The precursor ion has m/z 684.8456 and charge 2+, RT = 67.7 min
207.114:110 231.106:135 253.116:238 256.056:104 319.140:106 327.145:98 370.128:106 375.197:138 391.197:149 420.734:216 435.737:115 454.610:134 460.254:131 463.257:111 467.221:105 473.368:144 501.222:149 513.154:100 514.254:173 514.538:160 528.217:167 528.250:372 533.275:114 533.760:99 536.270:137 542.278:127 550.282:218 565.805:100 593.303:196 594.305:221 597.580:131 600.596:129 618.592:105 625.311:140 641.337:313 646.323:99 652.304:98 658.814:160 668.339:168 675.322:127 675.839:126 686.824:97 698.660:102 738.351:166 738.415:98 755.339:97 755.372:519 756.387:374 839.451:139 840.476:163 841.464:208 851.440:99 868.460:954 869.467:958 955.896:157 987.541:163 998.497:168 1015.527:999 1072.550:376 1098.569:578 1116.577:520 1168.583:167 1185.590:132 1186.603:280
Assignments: 253.116 is y2 +SF | 501.222 is y4 +FT | 391.197 is b3 +NYI | 528.250 is b4 +H | 641.337 is b5 +I | 755.372 is b6 +N | 868.460 is b7 +L | 1015.527 is b8 +F | 1116.577 is b9 +T | 738.351 is b6-NH3 | 851.440 is b7-NH3 | 998.497 is b8-NH3 | 1098.569 is b9-H2O | 550.282 is b9-NH3++ | 1185.590 is b10-H2O | 593.303 is b10-H2O++ | 675.839 is precursor-H2O++ | 375.197 is int NLF | 869.467 is b7 isotope
Sequence: NYIHINLFTSF
Confidence: 99%
Formula: C66H93N15O17 | Mass error: -7.8 ppm | Bond coverage: 7 of 10 | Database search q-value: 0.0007 | Neutral mass: 1367.677 Da | Stretches of unproven order: N1-I3, S10-F11

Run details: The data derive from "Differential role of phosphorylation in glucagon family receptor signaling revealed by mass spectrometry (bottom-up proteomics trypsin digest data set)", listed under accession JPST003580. The analysed material came from Homo sapiens. Protease: trypsin.